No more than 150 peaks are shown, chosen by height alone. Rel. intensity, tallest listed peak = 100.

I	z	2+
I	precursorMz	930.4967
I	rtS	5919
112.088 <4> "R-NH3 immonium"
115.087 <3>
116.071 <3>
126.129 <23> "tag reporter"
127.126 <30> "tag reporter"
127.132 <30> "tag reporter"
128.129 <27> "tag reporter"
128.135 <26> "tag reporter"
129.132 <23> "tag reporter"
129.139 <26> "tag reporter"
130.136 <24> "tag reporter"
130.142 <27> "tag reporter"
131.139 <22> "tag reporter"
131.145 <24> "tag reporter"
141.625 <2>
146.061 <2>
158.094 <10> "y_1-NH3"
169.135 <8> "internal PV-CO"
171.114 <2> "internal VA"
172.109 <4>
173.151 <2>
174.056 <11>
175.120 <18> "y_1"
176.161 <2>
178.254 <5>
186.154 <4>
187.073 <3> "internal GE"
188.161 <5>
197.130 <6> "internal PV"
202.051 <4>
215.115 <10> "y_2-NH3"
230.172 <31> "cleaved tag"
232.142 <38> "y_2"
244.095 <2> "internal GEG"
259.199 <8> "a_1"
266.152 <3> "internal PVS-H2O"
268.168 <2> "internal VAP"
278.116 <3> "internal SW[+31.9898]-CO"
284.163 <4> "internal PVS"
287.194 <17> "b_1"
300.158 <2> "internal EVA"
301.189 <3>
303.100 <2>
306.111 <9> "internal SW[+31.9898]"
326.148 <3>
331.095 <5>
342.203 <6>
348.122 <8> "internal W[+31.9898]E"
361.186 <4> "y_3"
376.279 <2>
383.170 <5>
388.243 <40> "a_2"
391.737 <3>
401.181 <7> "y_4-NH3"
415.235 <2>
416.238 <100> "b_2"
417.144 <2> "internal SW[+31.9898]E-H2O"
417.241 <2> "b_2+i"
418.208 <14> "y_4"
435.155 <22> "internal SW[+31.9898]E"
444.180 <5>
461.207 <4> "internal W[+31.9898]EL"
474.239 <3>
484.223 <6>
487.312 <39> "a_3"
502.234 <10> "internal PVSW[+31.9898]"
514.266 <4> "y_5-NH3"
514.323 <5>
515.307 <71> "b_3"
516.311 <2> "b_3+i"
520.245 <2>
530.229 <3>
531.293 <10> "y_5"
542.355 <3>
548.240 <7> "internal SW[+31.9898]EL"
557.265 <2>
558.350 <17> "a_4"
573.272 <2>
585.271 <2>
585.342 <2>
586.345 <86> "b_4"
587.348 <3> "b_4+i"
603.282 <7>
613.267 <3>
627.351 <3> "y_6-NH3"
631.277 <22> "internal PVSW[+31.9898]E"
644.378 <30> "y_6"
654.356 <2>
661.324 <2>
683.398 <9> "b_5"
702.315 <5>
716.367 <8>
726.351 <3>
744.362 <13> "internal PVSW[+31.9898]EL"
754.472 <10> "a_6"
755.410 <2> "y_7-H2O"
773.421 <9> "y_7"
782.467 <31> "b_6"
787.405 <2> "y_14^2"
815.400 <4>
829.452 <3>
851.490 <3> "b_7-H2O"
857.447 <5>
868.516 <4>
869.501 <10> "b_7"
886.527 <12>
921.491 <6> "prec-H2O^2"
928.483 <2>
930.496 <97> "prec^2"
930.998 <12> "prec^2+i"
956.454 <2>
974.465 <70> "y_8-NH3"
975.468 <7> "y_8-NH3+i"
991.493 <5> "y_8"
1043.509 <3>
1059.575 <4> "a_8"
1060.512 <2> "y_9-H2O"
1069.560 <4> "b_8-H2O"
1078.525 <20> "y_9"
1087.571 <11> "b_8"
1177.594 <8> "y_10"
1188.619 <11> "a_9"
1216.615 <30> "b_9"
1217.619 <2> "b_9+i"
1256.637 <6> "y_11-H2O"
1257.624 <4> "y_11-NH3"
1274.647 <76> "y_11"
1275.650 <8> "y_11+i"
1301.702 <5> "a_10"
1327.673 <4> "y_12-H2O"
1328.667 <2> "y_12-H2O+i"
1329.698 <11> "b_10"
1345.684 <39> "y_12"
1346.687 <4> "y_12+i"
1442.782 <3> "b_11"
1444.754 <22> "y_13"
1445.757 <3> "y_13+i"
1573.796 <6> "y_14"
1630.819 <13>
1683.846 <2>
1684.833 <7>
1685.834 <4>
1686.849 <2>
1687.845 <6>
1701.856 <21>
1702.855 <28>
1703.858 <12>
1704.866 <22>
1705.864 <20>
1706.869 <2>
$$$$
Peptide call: [+229.1629]-GEVAPVSW[+31.9898]ELLGEGR (confidence 90%)
Calculated monoisotopic mass: 1858.9628 Da
Error: +8.6 ppm
Intensity explained: 83%
Bond coverage: 14 of 14
Measured neutral mass: 1858.979 Da

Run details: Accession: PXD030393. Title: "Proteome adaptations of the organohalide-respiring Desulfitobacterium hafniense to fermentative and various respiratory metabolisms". Species of origin: Desulfitobacterium hafniense DCB-2. Experimental condition: strain: DCB-2; material: cells; extract: OFF-Gel peptide fraction; fraction: 01. The proteins had been digested by trypsin. How were the spectra acquired? On Orbitrap Fusion Lumos, using HCD.